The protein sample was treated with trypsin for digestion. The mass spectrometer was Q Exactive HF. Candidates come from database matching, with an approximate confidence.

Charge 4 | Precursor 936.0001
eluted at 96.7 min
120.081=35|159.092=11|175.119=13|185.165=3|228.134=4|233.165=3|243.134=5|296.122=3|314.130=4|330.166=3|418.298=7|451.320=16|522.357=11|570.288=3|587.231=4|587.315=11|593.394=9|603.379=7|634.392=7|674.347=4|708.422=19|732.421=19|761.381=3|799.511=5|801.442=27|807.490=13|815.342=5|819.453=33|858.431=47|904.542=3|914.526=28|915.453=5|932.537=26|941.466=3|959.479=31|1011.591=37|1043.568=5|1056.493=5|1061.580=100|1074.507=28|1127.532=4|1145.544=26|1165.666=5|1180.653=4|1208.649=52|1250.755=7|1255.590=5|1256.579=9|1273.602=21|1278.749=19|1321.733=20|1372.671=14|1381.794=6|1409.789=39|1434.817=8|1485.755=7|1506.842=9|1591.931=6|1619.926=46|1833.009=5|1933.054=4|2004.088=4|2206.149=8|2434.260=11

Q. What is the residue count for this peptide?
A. The peptide has 29 residues.

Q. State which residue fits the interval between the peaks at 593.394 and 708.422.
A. A gap of 115.028 fits aspartate (D), residue mass 115.027.

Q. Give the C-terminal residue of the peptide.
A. K, lysine.

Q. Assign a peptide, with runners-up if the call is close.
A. {"(tmtpro)-RQPIPDPGLMPLPDTASDLDWSNLVDAAK(tmtpro)": "almost certain"}

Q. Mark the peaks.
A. y1 (451.320), y2 (522.357), y3 (593.394), y4 (708.422), y5 (807.490), b4 (799.511), b6 (1011.591), b8 (1165.666), b9 (1278.749), b10 (1409.789), b11 (1506.842), b12 (1619.926), b15 (1933.054), b16 (2004.088), b18 (2206.149), b20 (2434.260), a9 (1250.755), a10 (1381.794), a12 (1591.931), int. PDTASD (587.231), immonium W (159.092)

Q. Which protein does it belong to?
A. Signal-induced proliferation-associated 1-like protein 1 (Sipa1l1, O35412), residues 1677 to 1705 (shared; other genes: 1).

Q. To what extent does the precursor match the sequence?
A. With a calculated m/z of 936.0008, the error comes to -0.7 ppm.